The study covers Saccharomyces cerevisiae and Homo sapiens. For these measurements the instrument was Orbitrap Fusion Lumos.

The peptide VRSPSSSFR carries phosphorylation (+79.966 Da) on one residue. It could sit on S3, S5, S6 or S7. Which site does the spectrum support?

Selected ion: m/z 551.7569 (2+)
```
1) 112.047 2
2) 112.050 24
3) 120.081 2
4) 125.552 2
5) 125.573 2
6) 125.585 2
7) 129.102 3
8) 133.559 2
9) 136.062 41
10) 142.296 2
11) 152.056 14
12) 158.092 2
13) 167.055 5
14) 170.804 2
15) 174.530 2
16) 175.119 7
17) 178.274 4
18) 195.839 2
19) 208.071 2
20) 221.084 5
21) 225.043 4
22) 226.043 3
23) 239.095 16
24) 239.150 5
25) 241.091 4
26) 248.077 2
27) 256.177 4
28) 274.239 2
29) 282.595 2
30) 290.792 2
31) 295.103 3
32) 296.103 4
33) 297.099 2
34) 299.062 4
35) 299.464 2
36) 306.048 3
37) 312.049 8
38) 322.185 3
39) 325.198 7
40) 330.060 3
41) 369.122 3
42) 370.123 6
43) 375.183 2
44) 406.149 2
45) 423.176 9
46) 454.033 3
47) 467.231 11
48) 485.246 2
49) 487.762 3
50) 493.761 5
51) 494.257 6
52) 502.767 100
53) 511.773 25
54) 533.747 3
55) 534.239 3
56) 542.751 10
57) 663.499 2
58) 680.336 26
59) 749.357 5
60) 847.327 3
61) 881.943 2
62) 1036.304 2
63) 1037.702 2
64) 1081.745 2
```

The modification is assigned to S3: VRS[Phospho]PSSSFR. Checked against b3 at 423.176 and y6 at 680.336: S3 fits, no fit for S5. The evidence from b3 at 423.176 and y6 at 680.336 fits S3 and not S6. When tested against b3 at 423.176 and y6 at 680.336, the placement at S3 holds and the placement at S7 does not.

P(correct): 99%
Fragment assignments:
- y1, 175.119
- y2, 322.185
- y6, 680.336
- y7, 847.327
- b2, 256.177
- b3, 423.176
- y1-17, 158.092
- y7-98, 749.357
- y7-98(2+), 375.183
- b2-17, 239.150
- b3-98, 325.198
- b3-17, 406.149
- precursor-98(2+), 502.767
- precursor-18(2+), 542.751
- imm F, 120.081